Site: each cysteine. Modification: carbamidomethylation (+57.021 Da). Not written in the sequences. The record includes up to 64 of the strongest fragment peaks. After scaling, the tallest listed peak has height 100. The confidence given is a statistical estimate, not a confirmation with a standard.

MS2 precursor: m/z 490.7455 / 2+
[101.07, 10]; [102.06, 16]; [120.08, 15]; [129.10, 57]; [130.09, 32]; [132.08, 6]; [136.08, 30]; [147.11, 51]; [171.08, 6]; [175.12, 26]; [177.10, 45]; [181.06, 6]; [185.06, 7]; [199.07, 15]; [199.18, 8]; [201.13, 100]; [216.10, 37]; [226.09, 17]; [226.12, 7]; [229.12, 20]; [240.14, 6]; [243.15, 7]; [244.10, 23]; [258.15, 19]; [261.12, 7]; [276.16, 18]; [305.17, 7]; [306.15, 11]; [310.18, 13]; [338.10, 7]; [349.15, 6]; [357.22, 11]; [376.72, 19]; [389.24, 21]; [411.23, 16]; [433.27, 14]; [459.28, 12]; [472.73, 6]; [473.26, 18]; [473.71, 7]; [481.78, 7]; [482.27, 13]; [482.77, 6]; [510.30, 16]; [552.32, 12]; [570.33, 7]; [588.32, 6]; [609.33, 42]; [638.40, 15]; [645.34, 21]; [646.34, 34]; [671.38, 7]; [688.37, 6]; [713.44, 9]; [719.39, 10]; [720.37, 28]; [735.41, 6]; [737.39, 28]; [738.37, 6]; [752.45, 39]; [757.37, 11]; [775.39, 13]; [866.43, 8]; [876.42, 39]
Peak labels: 147.11 y1 +K, 276.16 y2 +E, 389.24 y3 +L, 552.32 y4 +Y, 609.33 y5 +G, 305.17 y5^2, 737.39 y6 +Q, 866.43 y7 +E, 244.10 b2 +NE, 129.10 y1-18, 130.09 y1-17, 258.15 y2-18, 720.37 y6-17, 226.09 b2-18, 216.10 a2, 349.15 int QGY, 101.07 imm Q, 102.06 imm E, 136.08 imm Y
Plausible peptides:
#1 NEQGYLEK (0.99)
Mass error: +15.7 ppm | Cleavages seen: 7 of 7 | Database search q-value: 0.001
Likely interfering peptide: DLNKVTYK (2+), giving 229.12 b2, 310.18 y2, 411.23 y3, 510.30 y4, 570.33 b5, 638.40 y5, 671.38 b6

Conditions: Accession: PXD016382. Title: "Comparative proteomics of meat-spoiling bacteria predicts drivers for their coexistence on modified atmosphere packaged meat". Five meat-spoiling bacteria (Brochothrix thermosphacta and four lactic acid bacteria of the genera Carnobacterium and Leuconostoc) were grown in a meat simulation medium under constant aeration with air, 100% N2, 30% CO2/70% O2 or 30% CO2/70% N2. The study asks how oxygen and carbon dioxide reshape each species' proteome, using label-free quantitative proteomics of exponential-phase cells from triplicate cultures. Proteins were proteolysed with trypsin. For these measurements the instrument was Q Exactive HF-X and fragmentation was done by HCD.